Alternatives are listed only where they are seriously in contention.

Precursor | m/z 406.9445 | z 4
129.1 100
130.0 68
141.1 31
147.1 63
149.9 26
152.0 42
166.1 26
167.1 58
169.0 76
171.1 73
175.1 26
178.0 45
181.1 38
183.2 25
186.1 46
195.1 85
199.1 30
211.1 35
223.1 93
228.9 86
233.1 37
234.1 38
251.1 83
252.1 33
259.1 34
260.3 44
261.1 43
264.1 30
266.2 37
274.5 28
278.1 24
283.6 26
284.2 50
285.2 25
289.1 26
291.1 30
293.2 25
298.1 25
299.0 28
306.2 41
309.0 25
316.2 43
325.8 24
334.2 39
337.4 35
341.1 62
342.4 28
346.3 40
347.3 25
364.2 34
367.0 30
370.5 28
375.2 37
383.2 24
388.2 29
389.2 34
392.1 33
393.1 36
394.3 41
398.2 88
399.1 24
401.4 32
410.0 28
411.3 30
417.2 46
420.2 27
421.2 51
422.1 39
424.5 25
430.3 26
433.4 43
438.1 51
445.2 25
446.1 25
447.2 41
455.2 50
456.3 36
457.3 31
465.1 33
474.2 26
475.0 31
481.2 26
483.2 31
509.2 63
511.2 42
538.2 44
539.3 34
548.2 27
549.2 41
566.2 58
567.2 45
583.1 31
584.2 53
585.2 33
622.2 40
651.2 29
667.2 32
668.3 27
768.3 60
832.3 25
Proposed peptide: GQM(+15.99)LHIPTM(+15.99)ENGHK (near certain)
Modifications: oxidation on M3 and oxidation on M9
Formula: C67H109N21O22S2
Calculated monoisotopic mass: 1623.7497 Da
Bonds covered: 10 of 13
Measured neutral mass: 1623.749 Da
Residues the ladder does not order: G1-Q2, M3-L4, T8-M9
Fragment assignments: 129.1 -> y1-H2O; 147.1 -> y1; 186.1 -> b2; 266.2 -> y2-H2O; 284.2 -> y2; 341.1 -> y3; 446.1 -> b4; 455.2 -> y4; 465.1 -> y8²⁺; 583.1 -> b5; 584.2 -> y5; 832.3 -> y7

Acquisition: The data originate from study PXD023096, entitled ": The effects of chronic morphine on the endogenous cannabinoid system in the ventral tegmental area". Sample origin: Rattus norvegicus. Experimental condition: strain: Sprague Dawley; material: ventral tegmental area tissue; extract: RIPA lysate, SDS-PAGE in-gel trypsin digest. Instrument | Orbitrap Fusion Lumos. Low-resolution MS/MS; allow 0.5 m/z on fragment masses.